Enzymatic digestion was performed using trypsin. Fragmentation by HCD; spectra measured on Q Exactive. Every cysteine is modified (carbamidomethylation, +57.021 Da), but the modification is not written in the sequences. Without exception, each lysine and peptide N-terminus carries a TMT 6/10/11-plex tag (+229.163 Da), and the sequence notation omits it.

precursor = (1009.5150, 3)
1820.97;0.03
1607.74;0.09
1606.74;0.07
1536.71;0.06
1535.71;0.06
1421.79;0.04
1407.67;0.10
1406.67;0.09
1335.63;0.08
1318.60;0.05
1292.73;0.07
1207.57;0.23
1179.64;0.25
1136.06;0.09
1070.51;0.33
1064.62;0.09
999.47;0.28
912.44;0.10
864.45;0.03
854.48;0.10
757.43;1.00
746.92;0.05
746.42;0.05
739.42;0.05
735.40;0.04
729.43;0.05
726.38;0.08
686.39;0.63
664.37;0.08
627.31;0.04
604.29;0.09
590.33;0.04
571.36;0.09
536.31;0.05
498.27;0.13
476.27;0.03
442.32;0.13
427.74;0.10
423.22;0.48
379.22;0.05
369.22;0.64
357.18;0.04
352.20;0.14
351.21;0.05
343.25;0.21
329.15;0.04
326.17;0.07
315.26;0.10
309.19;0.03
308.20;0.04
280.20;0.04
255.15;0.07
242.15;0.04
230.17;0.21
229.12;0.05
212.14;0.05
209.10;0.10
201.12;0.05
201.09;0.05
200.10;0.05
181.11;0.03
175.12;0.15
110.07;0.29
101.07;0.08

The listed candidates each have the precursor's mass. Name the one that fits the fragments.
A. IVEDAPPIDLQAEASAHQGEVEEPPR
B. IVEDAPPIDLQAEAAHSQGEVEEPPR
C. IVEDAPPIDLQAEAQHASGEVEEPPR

The answer is C, IVEDAPPIDLQAEAQHASGEVEEPPR. Matched b and y ions by option: 19 for A, 19 for B and 23 for C.

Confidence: firm, 99%
Assignments:
imm Q 101.07
imm H 110.07
y(1)+ 175.12
HA-CO internal 181.11
QA internal 200.10
AE internal 201.09
VE-CO internal 201.12
HA internal 209.10
VE internal 229.12
tag ion 230.17
LQ internal 242.15
y(2)-NH3+ 255.15
PPI internal 308.20
a(1)+ 315.26
PID internal 326.17
QAE internal 329.15
b(1)+ 343.25
y(3)-H2O+ 351.21
y(3)-NH3+ 352.20
DLQ internal 357.18
y(3)+ 369.22
PPID internal 423.22
b(2)+ 442.32
y(4)+ 498.27
PPIDL internal 536.31
b(3)+ 571.36
y(11)++ 604.29
y(5)+ 627.31
PPIDLQ internal 664.37
b(4)+ 686.39
y(6)+ 726.38
a(5)+ 729.43
b(5)-H2O+ 739.42
b(5)+ 757.43
b(6)+ 854.48
y(8)+ 912.44
y(9)+ 999.47
b(8)+ 1064.62
y(10)+ 1070.51
b(9)+ 1179.64
y(11)+ 1207.57
b(10)+ 1292.73
y(12)-NH3+ 1318.60
y(12)+ 1335.63
y(13)+ 1406.67
y(13)+ isotope 1407.67
y(14)+ 1535.71
y(14)+ isotope 1536.71
y(15)+ 1606.74
y(15)+ isotope 1607.74